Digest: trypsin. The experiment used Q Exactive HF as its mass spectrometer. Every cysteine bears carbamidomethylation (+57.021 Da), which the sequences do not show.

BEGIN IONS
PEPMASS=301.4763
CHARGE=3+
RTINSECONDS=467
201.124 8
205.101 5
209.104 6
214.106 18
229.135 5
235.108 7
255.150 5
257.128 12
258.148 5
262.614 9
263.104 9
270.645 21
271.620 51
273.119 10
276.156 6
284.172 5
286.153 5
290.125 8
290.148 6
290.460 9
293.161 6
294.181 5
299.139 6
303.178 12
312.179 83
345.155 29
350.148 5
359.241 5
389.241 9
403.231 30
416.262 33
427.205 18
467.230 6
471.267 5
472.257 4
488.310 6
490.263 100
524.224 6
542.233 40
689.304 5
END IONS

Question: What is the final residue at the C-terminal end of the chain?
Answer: Arginine (R)

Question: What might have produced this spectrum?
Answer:
1. NVFDDHR [0.98]

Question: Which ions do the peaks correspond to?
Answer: y(2) at 312.179, y(4)^2+ at 271.620, y(4) at 542.233, y(5)^2+ at 345.155, y(3)^2+ at 214.106, y(3) at 427.205, y(4)-NH3^2+ at 263.104, y(4)-H2O^2+ at 262.614, y(4)-H2O at 524.224, y(3)-H2O^2+ at 205.101, y(5) at 689.304

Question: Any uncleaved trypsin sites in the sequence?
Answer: No.

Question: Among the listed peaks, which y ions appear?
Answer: y2, y3, y4 and y5.